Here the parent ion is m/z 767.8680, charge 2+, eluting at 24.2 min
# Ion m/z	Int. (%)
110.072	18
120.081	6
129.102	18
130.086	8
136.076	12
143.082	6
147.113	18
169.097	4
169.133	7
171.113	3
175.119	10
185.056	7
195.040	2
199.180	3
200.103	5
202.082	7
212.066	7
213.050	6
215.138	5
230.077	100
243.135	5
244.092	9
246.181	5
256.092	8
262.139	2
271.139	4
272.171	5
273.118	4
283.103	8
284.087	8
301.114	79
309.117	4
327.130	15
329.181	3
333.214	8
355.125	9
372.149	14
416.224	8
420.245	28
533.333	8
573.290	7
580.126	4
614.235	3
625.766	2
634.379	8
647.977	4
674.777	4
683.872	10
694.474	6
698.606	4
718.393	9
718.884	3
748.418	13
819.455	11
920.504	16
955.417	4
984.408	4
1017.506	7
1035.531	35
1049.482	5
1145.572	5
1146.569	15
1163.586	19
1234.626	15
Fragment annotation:
mz,ion
129.102,y1-H2O
130.086,y1-NH3
143.082,internal AA
147.113,y1
200.103,internal AQ
202.082,a2
212.066,b2-H2O
213.050,b2-NH3
215.138,internal TI
230.077,b2
244.092,internal QD
246.181,y2
271.139,internal AAQ
273.118,a3
283.103,b3-H2O
284.087,b3-NH3
301.114,b3
329.181,internal NTI
333.214,y3
355.125,b4-NH3
372.149,b4
420.245,y4
533.333,y5
573.290,y11-H2O 2+
634.379,y6
748.418,y7
819.455,y8
920.504,y9
984.408,b10-H2O
1035.531,y10
1145.572,y11-H2O
1146.569,y11-NH3
1163.586,y11
1234.626,y12
Candidates:
#1 DNAAQDTANTISSVK	confident, 99%
Chemical formula: C61H103N19O27
Monoisotopic mass: 1533.7271 Da
Precursor error: -3.7 ppm
Share of listed intensity explained: 74%

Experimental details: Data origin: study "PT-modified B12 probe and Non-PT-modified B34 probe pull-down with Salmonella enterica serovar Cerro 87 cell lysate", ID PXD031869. Sample organism: Salmonella enterica subsp. enterica serovar Cerro. Recorded for this sample: strain: Cerro 87; material: cell lysate pull-down; medium: LB; treatment: PT-modified DNA probe B12 pull-down. Digestion was done with trypsin. Run on Q Exactive.